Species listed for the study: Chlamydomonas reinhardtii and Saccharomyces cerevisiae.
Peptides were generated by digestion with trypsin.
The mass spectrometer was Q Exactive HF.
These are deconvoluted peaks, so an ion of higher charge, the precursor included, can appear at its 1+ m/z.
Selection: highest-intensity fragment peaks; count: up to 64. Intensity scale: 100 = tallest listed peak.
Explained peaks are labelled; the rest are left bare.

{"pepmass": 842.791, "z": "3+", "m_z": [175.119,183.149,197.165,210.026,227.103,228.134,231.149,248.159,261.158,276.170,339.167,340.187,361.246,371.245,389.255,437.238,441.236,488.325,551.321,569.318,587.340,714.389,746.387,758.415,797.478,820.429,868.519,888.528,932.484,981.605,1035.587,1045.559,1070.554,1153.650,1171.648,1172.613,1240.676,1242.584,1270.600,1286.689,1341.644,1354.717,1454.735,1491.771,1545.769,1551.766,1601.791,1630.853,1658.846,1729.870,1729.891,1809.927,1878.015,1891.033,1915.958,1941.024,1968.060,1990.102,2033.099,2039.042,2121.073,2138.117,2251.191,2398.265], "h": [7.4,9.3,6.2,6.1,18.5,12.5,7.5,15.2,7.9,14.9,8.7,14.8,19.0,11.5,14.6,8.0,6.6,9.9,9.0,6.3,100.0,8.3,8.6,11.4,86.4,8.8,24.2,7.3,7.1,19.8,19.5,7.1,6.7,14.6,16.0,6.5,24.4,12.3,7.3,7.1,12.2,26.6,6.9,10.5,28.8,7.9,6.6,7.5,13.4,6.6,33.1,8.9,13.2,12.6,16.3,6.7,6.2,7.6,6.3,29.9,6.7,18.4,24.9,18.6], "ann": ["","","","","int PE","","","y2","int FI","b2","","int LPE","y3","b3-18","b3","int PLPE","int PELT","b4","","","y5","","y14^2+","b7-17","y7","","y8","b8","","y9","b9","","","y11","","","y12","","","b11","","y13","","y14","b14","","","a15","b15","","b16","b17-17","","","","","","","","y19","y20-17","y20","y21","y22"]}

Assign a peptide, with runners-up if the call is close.
KFIVTEGIFHNSGDLAPLPELTK
ID confidence: secure, 99%